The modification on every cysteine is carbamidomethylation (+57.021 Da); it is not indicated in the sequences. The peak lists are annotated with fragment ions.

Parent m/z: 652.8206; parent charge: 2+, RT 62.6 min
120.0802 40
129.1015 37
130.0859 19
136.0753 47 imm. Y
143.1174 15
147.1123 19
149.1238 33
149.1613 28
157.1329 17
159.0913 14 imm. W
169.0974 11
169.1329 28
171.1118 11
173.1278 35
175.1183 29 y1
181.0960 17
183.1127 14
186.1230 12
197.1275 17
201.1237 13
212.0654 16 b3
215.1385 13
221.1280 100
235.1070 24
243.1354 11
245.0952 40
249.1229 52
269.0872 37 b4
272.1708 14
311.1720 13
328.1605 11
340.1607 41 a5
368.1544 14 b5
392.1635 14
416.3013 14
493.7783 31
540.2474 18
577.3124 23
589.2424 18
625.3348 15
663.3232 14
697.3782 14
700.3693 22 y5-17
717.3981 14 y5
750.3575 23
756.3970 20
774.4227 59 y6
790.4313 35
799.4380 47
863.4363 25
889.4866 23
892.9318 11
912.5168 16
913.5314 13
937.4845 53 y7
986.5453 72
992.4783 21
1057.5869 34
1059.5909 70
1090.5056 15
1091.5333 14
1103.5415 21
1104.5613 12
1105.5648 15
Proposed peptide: GN(-17.03)GGVYGWDLKR (confidence 70%)
Measured neutral mass: 1303.627 Da

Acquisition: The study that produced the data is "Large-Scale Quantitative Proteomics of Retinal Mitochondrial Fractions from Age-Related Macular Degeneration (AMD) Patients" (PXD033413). Sample origin: Homo sapiens. Experimental condition: material: retinal pigment epithelium, organelle-enriched fraction; clinical group: no AMD (Minnesota Grading System stage 1). The peptides come from proteins digested with trypsin. The instrument was Orbitrap Fusion Lumos.